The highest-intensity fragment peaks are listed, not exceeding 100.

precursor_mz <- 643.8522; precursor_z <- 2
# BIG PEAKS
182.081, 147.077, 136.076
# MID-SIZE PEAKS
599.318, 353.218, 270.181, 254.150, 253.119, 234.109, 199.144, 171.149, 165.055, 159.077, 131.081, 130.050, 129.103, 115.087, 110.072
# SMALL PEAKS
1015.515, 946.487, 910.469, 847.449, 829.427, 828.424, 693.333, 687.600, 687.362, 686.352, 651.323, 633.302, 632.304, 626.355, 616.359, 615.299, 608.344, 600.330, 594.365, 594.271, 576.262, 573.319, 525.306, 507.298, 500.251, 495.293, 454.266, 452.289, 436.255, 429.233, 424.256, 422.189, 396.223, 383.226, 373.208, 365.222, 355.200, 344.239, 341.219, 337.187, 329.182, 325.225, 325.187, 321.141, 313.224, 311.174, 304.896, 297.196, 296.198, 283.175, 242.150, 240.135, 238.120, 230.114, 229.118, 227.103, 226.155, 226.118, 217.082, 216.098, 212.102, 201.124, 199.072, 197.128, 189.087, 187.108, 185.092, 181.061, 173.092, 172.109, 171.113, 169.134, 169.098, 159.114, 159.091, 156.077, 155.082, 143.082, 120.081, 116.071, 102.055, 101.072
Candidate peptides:
1. VVAAPGVVTATSSQ - 99%
Modified residues: none | Chemical formula: C55H95N15O20 | Calculated mass: 1285.6878 Da | Explained intensity: 36% | Protein: Uncharacterized protein (HERILL_LOCUS5709, A0A7R8ULE1) | Taxon: Hermetia illucens | Precursor neutral mass: 1285.690 Da
Fragment annotation:
mz,ion
101.072,immonium Q
130.050,y1-NH3
147.077,y1
171.149,a2
199.144,b2
216.098,y2-H2O
217.082,y2-NH3
226.118,int APG
234.109,y2
240.135,int AAP
242.150,int VAA
254.150,int PGV
270.181,b3
313.224,a4
321.141,y3
325.187,int APGV
341.219,b4
353.218,int PGVV
373.208,int VTAT
422.189,y4
454.266,int PGVVT
495.293,b6
525.306,int PGVVTA
576.262,y6-H2O
594.271,y6
594.365,b7
946.487,y10

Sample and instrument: Sample origin: Hermetia illucens. Recorded for this sample: material: whole larvae; time: fifth-instar larvae, 24 h after challenge; treatment: untreated control; extract: 8 M urea lysate, ultrafiltration filtrate (peptides). These are peptides measured without any protease digest. How were the spectra acquired? On Q Exactive HF-X, using HCD.